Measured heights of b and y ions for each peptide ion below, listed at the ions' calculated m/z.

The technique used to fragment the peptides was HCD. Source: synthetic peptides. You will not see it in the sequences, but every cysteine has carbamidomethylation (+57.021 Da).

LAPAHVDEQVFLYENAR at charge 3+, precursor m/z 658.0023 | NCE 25
175.119 3 [y1]
185.128 19 [b2]
246.156 2 [y2]
282.181 1 [b3]
326.656 7 [y5++]
352.690 1 [b7++]
353.218 1 [b4]
360.199 12 [y3]
383.198 8 [y6++]
417.211 1 [b8++]
456.732 17 [y7++]
481.241 34 [b9++]
489.242 33 [y4]
490.277 1 [b5]
506.267 2 [y8++]
530.775 35 [b10++]
570.296 1 [y9++]
589.346 2 [b6]
604.309 16 [b11++]
652.305 100 [y5]
660.851 4 [b12++]
704.373 2 [b7]
742.383 1 [b13++]
765.389 50 [y6]
810.394 2 [y13++]
833.415 4 [b8]
845.913 1 [y14++]
894.439 23 [y15++]
899.444 1 [b16++]
912.457 44 [y7]
929.958 2 [y16++]
961.474 23 [b9]
1011.526 6 [y8]
1060.542 22 [b10]
1139.584 1 [y9]
1207.611 8 [b11]
1268.627 1 [y10]
1320.695 2 [b12]
1383.654 1 [y11]
1482.722 1 [y12]
1483.758 1 [b13]

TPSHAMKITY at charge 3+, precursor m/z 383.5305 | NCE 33
182.081 100 [y1]
199.108 3 [b2]
212.103 7 [b4++]
283.129 93 [y2]
377.189 14 [b7++]
396.213 4 [y3]
432.226 44 [y7++]
433.731 12 [b8++]
475.742 29 [y8++]
494.236 5 [b5]
524.308 10 [y4]
625.276 3 [b6]
655.348 13 [y5]
726.385 19 [y6]
753.371 10 [b7]
863.444 7 [y7]
866.455 2 [b8]
950.476 4 [y8]

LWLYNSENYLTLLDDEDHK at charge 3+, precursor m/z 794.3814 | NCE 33
147.113 9 [y1]
284.172 30 [y2]
300.171 100 [b2]
399.199 10 [y3]
413.255 16 [b3]
528.241 12 [y4]
643.268 18 [y5]
738.354 2 [y12++]
758.295 43 [y6]
846.392 3 [y14++]
871.379 51 [y7]
903.413 8 [y15++]
984.463 36 [y8]
984.945 3 [y16++]
1020.479 9 [b8]
1041.487 3 [y17++]
1085.511 57 [y9]
1183.542 4 [b9]
1198.595 28 [y10]
1361.658 11 [y11]
1475.701 7 [y12]

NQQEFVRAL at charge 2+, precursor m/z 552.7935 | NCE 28
132.102 4 [y1]
203.139 4 [y2]
243.109 42 [b2]
359.240 34 [y3]
371.167 11 [b3]
451.728 3 [b7++]
458.309 25 [y4]
495.772 3 [y8++]
500.210 7 [b4]
605.377 40 [y5]
647.278 3 [b5]
734.420 61 [y6]
862.478 100 [y7]
902.448 2 [b7]

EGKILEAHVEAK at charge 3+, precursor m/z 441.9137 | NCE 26
147.113 34 [y1]
187.071 2 [b2]
218.150 100 [y2]
292.164 53 [y5++]
315.166 6 [b3]
327.682 96 [y6++]
347.193 18 [y3]
392.203 13 [y7++]
428.250 12 [b4]
439.740 31 [b8++]
446.261 76 [y4]
448.745 66 [y8++]
489.274 13 [b9++]
505.287 42 [y9++]
541.334 5 [b5]
553.796 27 [b10++]
569.335 13 [y10++]
583.320 34 [y5]
589.314 38 [b11++]
597.846 11 [y11++]
654.357 32 [y6]
670.377 10 [b6]
741.414 9 [b7]
783.400 33 [y7]
878.473 4 [b8]
896.484 13 [y8]
1009.568 3 [y9]